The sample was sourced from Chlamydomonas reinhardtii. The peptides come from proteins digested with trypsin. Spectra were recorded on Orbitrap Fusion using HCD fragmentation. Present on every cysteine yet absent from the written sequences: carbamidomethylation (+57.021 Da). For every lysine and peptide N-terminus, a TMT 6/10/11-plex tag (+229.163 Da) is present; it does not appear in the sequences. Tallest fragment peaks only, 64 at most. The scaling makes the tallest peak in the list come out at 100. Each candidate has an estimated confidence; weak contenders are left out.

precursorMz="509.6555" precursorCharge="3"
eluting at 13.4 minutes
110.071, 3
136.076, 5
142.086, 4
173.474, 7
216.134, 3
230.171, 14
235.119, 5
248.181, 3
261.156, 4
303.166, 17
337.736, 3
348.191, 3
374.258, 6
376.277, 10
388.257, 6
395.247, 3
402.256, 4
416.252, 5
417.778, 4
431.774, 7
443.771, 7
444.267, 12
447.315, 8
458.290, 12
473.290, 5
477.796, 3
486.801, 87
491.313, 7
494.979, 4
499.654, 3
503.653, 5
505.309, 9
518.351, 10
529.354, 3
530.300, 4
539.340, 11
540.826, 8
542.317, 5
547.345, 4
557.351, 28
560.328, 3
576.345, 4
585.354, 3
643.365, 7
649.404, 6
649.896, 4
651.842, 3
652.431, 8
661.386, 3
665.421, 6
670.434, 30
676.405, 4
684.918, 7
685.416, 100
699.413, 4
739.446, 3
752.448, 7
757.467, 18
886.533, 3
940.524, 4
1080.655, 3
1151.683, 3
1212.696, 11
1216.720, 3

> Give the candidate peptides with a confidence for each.
KSTSFAAK
Match confidence: 0.99
Runners-up: none in contention

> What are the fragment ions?
m/z 376.277: y1
m/z 447.315: y2
m/z 518.351: y3
m/z 665.421: y4
m/z 752.448: y5
m/z 940.524: y7
m/z 337.736: b2^2
m/z 388.257: b3^2
m/z 431.774: b4^2
m/z 505.309: b5^2
m/z 1080.655: b6
m/z 540.826: b6^2
m/z 1151.683: b7
m/z 576.345: b7^2
m/z 503.653: precursor-H2O^3
m/z 230.171: tag ion

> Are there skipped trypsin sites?
1 altogether: after K1.

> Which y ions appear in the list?
y1, y2, y3, y4, y5 and y7.

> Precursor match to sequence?
The calculated m/z comes out at 509.6552, for an error of +0.7 ppm.

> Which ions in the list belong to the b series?
b2, b3, b4, b5, b6 and b7.